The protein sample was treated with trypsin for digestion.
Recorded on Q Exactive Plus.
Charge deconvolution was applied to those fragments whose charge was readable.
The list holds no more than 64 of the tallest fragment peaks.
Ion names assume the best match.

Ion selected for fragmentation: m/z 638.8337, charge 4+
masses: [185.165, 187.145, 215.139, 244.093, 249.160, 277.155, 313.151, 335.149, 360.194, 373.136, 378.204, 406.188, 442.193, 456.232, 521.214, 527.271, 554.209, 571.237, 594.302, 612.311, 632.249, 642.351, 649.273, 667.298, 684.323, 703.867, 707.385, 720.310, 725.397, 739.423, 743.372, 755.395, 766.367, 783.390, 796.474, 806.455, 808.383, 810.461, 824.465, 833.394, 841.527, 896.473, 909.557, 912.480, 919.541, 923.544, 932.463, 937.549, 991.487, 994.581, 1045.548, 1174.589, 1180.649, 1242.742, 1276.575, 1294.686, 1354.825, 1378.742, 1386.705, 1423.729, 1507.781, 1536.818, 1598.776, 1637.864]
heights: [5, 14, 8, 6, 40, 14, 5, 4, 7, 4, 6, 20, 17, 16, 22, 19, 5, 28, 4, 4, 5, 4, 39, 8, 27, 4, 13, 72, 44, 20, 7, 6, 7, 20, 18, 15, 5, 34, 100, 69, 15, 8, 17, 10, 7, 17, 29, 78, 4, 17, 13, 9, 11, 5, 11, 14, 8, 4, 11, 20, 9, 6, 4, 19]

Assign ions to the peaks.
244.093: internal NE, 313.151: internal PTN, 335.149: y2, 373.136: internal NEE, 406.188: y3, 442.193: internal PTNE, 521.214: y4, 571.237: internal PTNEE, 594.302: b6-H2O, 612.311: b6, 632.249: y5-NH3, 649.273: y5, 684.323: internal PTNEEL, 707.385: b7-H2O, 720.310: y6, 725.397: b7, 796.474: a8, 806.455: b8-H2O, 824.465: b8, 833.394: y7, 909.557: a9, 919.541: b9-H2O, 932.463: y8, 937.549: b9, 1045.548: y9, 1174.589: y10, 1378.742: b13, 1507.781: b14

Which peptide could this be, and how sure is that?
EGTRPAIVIPTNEELVIAQDAC(+57.02)R - 0.99